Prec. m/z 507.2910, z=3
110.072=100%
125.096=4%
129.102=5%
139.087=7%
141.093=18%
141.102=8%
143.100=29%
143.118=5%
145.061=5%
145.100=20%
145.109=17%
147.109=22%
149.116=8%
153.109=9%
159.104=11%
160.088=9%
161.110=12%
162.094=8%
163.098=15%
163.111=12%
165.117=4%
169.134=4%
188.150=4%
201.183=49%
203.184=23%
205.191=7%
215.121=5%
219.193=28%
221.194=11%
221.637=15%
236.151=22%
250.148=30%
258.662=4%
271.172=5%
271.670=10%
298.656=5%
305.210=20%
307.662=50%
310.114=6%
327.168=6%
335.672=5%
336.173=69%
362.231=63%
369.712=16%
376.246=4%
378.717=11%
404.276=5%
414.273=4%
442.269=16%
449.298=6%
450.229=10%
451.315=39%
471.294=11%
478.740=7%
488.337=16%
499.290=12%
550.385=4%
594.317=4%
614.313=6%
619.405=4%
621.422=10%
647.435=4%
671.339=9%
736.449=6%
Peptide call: [+304.2054]-GHN[+0.9840]GLDGLK[+304.2054] - firm
Modifications: an iTRAQ 8-plex tag on the N-terminus, deamidation on N3 and an iTRAQ 8-plex tag on K9; Theoretical neutral mass: 1518.8616 Da; Precursor error: -6.8 ppm; Share of listed intensity explained: 47%; Cleavages seen: 8 of 8; Taxon: Homo sapiens; Residues the ladder does not order: none
Identified fragments:
110.072=100% (imm(H))
125.096=4% (unassigned)
129.102=5% (unassigned)
139.087=7% (unassigned)
141.093=18% (unassigned)
141.102=8% (unassigned)
143.100=29% (unassigned)
143.118=5% (unassigned)
145.061=5% (unassigned)
145.100=20% (unassigned)
145.109=17% (unassigned)
147.109=22% (unassigned)
149.116=8% (unassigned)
153.109=9% (unassigned)
159.104=11% (unassigned)
160.088=9% (unassigned)
161.110=12% (unassigned)
162.094=8% (unassigned)
163.098=15% (unassigned)
163.111=12% (unassigned)
165.117=4% (unassigned)
169.134=4% (unassigned)
188.150=4% (unassigned)
201.183=49% (unassigned)
203.184=23% (unassigned)
205.191=7% (unassigned)
215.121=5% (unassigned)
219.193=28% (unassigned)
221.194=11% (unassigned)
221.637=15% (unassigned)
236.151=22% (unassigned)
250.148=30% (b2^2+)
258.662=4% (unassigned)
271.172=5% (unassigned)
271.670=10% (unassigned)
298.656=5% (b3-H2O^2+)
305.210=20% (whole tag)
307.662=50% (b3^2+)
310.114=6% (int HN[+0.9840]G)
327.168=6% (b4-H2O^2+)
335.672=5% (unassigned)
336.173=69% (b4^2+)
362.231=63% (b1)
369.712=16% (unassigned)
376.246=4% (unassigned)
378.717=11% (unassigned)
404.276=5% (unassigned)
414.273=4% (unassigned)
442.269=16% (unassigned)
449.298=6% (unassigned)
450.229=10% (b6^2+)
451.315=39% (y1)
471.294=11% (a2)
478.740=7% (b7^2+)
488.337=16% (unassigned)
499.290=12% (b2)
550.385=4% (unassigned)
594.317=4% (unassigned)
614.313=6% (b3)
619.405=4% (unassigned)
621.422=10% (y3)
647.435=4% (unassigned)
671.339=9% (b4)
736.449=6% (y4)

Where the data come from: The sample analysed here came from Homo sapiens. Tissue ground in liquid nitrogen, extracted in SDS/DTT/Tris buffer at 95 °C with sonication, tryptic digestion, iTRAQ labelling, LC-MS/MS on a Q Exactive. Recorded for this sample: material: uterosacral ligament connective tissue. Peptides were produced with trypsin as the protease. The peptides were measured on Q Exactive.